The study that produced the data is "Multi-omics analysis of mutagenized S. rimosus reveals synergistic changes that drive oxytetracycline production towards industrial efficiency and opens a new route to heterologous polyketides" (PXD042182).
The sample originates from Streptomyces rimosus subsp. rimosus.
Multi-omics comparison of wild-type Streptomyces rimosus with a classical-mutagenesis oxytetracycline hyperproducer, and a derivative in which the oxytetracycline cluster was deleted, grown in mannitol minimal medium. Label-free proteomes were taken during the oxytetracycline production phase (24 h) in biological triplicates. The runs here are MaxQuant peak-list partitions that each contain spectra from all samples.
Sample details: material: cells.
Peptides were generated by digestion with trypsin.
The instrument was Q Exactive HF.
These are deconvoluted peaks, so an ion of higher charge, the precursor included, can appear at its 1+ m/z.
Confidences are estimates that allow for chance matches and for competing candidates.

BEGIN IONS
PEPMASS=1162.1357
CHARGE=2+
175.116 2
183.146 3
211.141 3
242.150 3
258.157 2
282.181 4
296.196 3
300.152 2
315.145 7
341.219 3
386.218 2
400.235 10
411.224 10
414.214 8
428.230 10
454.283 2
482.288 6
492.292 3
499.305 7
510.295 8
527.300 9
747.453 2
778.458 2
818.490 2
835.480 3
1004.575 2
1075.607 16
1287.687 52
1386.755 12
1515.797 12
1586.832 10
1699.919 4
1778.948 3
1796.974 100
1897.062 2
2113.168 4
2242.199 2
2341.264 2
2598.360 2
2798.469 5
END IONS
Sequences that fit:
1. LGAWVPLAEVPDAWAGVVGIFR: 99%
Modifications: none | Mass error: +1.9 ppm | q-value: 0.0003 | Source protein: assimilatory sulfite reductase (ferredoxin) (sir, A0ABY3YXW1) | Residues: 270-291 | Measured neutral mass: 2322.257 Da | Order not fixed by the main ion series: L1-A3, P11-D12, G16-V18, G19-R22
Ions assigned:
b3: 242.150
internal PLA: 282.181
internal GAW: 315.145
a4: 400.235
internal PLAE: 411.224
internal GAWV: 414.214
b4: 428.230
y4: 492.292
a5: 499.305
internal PLAEV: 510.295
b5: 527.300
y7: 747.453
y8: 818.490
y9: 1004.575
y10: 1075.607
y12: 1287.687
y13: 1386.755
y14: 1515.797
y15: 1586.832
y16: 1699.919
y17-H2O: 1778.948
y17: 1796.974